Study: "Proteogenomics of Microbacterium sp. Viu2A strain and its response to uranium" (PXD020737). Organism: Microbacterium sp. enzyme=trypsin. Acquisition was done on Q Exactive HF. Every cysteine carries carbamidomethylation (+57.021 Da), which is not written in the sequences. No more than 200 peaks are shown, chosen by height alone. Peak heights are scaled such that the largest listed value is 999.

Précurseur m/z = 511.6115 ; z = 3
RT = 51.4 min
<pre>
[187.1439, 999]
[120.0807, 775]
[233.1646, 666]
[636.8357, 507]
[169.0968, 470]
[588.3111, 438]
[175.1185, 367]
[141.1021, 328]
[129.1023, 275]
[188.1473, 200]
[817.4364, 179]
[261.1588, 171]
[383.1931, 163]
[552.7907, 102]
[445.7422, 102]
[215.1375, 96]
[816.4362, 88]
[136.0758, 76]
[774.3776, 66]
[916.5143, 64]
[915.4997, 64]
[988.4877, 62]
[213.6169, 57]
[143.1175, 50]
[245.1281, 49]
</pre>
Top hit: IFPAVDVNASSTRR
Assignment confidence: strong
Runners-up: none close
Modified residues: none; Calculated mass: 1531.8107 Da; Backbone bonds with an ion: 5 of 13; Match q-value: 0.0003; Observed mass: 1531.813 Da; Order not shown by the fragments: I1-F2, V5-D6, V7-R13
Explained peaks: y1 +R 175.12, y8++ 445.74, y10++ +VD 552.79, y11++ +A 588.31, y12++ +P 636.84, b2 +IF 261.16, y7-NH3 774.38, y9-NH3 988.49, a2 233.16, internal PA-CO 141.10, internal PA 169.10, internal FP 245.13, internal PAVD 383.19, Imm-F 120.08